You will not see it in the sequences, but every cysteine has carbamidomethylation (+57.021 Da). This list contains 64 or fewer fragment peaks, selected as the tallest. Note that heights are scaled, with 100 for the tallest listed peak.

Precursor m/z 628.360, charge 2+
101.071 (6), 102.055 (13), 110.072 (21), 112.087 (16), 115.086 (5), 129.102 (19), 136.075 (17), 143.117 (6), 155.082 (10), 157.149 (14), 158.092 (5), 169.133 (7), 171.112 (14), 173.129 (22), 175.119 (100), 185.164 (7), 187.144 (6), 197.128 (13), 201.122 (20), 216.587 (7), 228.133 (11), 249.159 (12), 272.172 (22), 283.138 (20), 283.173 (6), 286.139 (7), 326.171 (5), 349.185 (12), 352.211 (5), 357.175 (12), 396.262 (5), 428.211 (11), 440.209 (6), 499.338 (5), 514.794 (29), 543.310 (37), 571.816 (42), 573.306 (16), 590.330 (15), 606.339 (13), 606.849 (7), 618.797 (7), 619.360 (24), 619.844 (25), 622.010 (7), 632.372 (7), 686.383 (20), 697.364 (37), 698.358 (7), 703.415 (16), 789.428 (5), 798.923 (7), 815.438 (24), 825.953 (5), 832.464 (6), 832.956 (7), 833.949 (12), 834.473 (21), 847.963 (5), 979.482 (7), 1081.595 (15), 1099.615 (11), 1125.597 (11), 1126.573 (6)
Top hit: IGGPVEITTGRR (confidence 0.99)
Mods: none | Intensity explained: 53% | Cleavages seen: 7 of 11 | Species: Frankia alni | Precursor neutral mass: 1254.705 Da | Order taken from the database: P4-V5, T8-R11
Fragment annotation:
ion	m/z
E immonium	102.055
R-NH3 immonium	112.087
a_2	143.117
internal GP	155.082
y_1-NH3	158.092
internal PV-CO	169.133
b_2	171.112
y_1	175.119
internal PV	197.128
b_3	228.133
internal PVE	326.171
y_6²⁺	352.211
y_9²⁺	514.794
y_10²⁺	543.310
y_11²⁺	571.816
y_5-NH3	573.306
y_5	590.330
precursor-H2O²⁺	619.360
precursor-NH3²⁺	619.844
y_6-NH3	686.383
y_6	703.415
y_7-NH3	815.438
y_7	832.464
b_11	1081.595
y_11-NH3	1125.597

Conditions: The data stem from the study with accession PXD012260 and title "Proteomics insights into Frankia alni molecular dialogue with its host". Organism(s): Frankia alni ACN14a. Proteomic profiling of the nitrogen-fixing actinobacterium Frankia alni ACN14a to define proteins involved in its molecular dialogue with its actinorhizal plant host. Sample details: strain: ACN14a. Digestion of the proteins employed trypsin. MS instrument: Q Exactive.